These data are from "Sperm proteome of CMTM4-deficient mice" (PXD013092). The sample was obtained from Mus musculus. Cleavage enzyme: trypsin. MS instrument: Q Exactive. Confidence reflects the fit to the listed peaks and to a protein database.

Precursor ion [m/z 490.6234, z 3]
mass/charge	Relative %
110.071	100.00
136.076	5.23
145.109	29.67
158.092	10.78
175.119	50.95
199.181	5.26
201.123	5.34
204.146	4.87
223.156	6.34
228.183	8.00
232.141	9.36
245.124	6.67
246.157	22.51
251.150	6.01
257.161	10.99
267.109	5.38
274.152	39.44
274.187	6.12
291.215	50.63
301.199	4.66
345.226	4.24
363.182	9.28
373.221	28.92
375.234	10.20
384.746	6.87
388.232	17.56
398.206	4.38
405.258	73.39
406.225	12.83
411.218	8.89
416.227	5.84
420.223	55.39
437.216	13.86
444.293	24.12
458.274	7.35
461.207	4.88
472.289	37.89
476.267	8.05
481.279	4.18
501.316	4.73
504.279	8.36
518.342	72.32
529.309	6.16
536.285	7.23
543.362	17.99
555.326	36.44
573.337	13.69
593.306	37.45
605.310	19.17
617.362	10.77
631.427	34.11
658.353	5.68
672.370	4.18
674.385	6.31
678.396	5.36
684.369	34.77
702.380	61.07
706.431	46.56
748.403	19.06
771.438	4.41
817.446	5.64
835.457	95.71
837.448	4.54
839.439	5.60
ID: [+144.1021]-EVVTEHLINK[+144.1021]
Confidence: 99%
Next best: -
Modifications: an iTRAQ 4-plex tag on the N-terminus and an iTRAQ 4-plex tag on K10 | Chemical formula: C60[13C]6H112N16[15N]2O19 | Precursor mass error: -0.6 ppm | Intensity explained: 62% | Bonds covered: 9 of 9 | Measured neutral mass: 1468.848 Da | Order taken from the database: none
Interpreted peaks:
- 110.07: immonium H
- 405.26: y(2)
- 518.34: y(3)
- 702.38: b(5)
- 420.22: b(6)++
- 291.22: y(1)
- 274.15: b(1)
- 472.29: b(3)
- 555.33: b(4)-H2O
- 684.37: b(5)-H2O
- 631.43: y(4)
- 145.11: intact tag
- 373.22: b(2)
- 444.29: a(3)
- 246.16: a(1)
- 388.23: y(2)-NH3
- 573.34: b(4)
- 411.22: b(6)-H2O++
- 384.75: y(5)++
- 223.16: internal HL-CO
- 674.39: a(5)
- 274.19: y(1)-NH3
- 251.15: internal HL
- 839.44: b(6)
- 267.11: internal EH
- 201.12: internal VT
- 501.32: y(3)-NH3
- 345.23: a(2)